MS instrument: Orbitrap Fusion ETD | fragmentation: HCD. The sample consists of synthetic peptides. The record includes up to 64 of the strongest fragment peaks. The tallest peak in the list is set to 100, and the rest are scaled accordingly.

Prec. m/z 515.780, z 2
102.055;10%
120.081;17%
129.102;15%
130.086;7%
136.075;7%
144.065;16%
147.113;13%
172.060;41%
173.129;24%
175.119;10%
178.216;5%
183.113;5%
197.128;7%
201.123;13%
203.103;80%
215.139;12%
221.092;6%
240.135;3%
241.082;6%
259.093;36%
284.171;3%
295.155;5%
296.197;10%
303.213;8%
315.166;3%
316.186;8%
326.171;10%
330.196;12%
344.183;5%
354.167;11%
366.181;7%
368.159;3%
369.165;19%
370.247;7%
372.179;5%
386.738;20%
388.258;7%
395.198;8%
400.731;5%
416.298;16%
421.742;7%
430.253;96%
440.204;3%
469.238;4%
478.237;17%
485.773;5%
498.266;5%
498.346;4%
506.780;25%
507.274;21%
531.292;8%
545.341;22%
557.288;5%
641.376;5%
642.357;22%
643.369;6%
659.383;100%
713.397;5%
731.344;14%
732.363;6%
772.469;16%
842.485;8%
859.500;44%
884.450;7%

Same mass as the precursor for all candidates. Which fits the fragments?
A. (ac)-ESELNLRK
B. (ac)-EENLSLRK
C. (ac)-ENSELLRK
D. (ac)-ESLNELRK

D, (ac)-ESLNELRK. A count of matched b and y ions gives 10 for A, 7 for B, 7 for C and 14 for D.

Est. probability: 90%
Peak assignments:
102.06: immonium E
129.10: y1-H2O
130.09: y1-NH3
144.07: a1
147.11: y1
172.06: b1
173.13: internal-SL-CO
183.11: internal-SL-H2O
201.12: internal-SL
241.08: b2-H2O
259.09: b2
303.21: y2
315.17: internal-SLN
330.20: y5++
344.18: a3
354.17: b3-H2O
372.18: b3
386.74: y6++
416.30: y3
421.74: y7-NH3++
430.25: y7++
506.78: parent-H2O++
545.34: y4
641.38: y5-H2O
642.36: y5-NH3
659.38: y5
772.47: y6
859.50: y7
884.45: b7